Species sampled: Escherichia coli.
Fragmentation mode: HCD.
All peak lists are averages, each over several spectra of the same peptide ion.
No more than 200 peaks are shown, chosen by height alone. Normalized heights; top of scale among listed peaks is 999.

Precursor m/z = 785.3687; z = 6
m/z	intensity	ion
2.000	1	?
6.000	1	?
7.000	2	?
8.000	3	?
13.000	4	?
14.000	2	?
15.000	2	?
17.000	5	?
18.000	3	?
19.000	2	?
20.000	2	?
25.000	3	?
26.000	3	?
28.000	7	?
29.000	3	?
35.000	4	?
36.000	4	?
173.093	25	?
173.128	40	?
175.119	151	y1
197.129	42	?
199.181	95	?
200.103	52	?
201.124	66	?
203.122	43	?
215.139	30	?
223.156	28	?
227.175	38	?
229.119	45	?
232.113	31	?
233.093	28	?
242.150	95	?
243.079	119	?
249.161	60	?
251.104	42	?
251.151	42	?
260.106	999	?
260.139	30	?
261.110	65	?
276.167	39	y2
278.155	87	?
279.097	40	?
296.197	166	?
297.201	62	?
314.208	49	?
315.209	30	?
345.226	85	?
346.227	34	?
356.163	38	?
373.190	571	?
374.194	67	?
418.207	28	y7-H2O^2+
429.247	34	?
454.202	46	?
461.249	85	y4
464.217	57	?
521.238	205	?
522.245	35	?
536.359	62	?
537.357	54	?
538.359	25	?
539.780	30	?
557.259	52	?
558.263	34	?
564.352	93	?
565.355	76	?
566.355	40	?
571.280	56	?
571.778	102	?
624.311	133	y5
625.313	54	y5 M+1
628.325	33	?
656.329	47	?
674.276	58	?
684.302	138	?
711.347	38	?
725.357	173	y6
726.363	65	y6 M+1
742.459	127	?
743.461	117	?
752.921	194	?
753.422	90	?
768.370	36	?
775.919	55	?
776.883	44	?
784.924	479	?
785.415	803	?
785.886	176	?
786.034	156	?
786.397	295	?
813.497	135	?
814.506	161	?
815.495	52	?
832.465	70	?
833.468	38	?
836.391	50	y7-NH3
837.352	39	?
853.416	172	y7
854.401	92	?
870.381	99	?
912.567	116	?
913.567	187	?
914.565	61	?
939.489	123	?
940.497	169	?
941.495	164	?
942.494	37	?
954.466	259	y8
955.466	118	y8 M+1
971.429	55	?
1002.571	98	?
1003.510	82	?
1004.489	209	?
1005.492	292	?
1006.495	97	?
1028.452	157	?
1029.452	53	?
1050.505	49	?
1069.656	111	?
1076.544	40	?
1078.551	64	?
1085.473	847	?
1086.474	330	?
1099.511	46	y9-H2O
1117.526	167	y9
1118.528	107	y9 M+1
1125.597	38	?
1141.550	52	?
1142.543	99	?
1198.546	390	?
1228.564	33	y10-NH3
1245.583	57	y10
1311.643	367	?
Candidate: DQN(+0.98)SPLYIGN(+0.98)GDRAETYTGGLKYDANN(+0.98)IYLAAQYTQTYNATR
Confidence: 20%
Alternative assignments: DQN(+0.98)SPLYIGN(+0.98)GDRAETYTGGLKYDAN(+0.98)NIYLAAQYTQTYNATR - 20%; DQNSPLYIGN(+0.98)GDRAETYTGGLKYDAN(+0.98)N(+0.98)IYLAAQYTQTYNATR - 10%
The site of the modification is ambiguous.